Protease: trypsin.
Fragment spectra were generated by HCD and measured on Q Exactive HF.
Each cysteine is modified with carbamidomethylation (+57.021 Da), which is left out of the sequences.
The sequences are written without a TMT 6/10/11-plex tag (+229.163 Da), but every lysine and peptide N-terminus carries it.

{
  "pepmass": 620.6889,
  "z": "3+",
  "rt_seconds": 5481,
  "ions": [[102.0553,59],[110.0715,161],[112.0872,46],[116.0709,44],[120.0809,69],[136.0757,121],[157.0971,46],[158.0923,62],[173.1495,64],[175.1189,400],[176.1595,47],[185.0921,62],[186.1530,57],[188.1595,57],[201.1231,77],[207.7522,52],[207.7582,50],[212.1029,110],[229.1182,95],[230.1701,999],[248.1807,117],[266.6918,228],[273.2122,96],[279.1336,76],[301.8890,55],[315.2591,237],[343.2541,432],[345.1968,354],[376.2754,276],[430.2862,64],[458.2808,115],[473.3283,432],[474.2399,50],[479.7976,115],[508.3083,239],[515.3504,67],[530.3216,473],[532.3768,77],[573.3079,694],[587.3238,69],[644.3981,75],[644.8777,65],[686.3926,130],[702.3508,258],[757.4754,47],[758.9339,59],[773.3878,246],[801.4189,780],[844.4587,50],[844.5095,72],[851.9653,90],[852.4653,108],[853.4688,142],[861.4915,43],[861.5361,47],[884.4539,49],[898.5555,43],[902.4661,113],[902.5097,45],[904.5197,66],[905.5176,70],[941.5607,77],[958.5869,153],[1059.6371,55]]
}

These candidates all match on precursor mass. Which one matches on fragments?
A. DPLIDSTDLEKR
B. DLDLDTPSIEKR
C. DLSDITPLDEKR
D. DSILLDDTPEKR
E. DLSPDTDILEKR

Option: B; peptide: DLDLDTPSIEKR. Per candidate, the matched b and y ions number 4 for A, 14 for B, 5 for C, 4 for D and 5 for E.

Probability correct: 99%
Peak identities:
  175.1189 y1 +R
  532.3768 y2 +K
  266.6918 y2^2+
  861.5361 y5 +SIE
  958.5869 y6 +P
  479.7976 y6^2+
  1059.6371 y7 +T
  530.3216 y7^2+
  345.1968 b1 +D
  458.2808 b2 +L
  573.3079 b3 +D
  686.3926 b4 +L
  801.4189 b5 +D
  902.4661 b6 +T
  158.0923 y1-NH3
  515.3504 y2-NH3
  644.3981 y3-NH3
  757.4754 y4-NH3
  844.5095 y5-NH3
  941.5607 y6-NH3
  884.4539 b6-H2O
  430.2862 a2
  157.0971 internal-PS-CO
  185.0921 internal-PS
  201.1231 internal-SI
  229.1182 internal-LD
  102.0553 imm E
  112.0872 imm R-NH3
  230.1701 tag ion